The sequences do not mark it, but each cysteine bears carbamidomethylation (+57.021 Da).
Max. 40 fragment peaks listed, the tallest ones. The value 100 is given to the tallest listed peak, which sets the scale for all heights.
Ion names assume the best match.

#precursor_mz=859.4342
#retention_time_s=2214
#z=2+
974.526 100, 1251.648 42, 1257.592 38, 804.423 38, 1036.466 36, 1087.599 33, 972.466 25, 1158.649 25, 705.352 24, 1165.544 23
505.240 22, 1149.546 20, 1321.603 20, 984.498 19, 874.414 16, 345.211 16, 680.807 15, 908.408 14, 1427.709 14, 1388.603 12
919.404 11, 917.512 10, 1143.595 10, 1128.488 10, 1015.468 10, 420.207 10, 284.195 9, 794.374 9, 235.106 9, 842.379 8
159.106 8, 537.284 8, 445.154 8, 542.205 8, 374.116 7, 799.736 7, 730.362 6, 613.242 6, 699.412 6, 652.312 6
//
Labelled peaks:
mz,ion
345.211,y3 +PTK
505.240,y4 +C
705.352,y6 +SL
804.423,y7 +V
917.512,y8 +I
974.526,y9 +G
1087.599,y10 +I
1158.649,y11 +A
542.205,b5-H2O
613.242,b6-H2O
284.195,int IGI
374.116,int DEE
445.154,int DEEA
Proposed peptides:
1) SVDEEAIGIVSLCPTK (confidence 99%)
Modifications: only the fixed ones
Calculated mass: 1716.8604 Da
Share of listed intensity explained: 42%
Bonds covered: 8 of 15
Order not shown by the fragments: S1-E5, S11-L12, P14-K16

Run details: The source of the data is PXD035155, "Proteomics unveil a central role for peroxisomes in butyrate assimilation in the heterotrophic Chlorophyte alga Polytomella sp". Sample: Polytomella sp. SAG 198.80. The sample: strain: SAG 198.80; material: cells; medium: HAP medium with acetate (1 gC/L); time: exponential growth phase. The proteins had been digested by trypsin. Acquisition instrument: Q Exactive HF.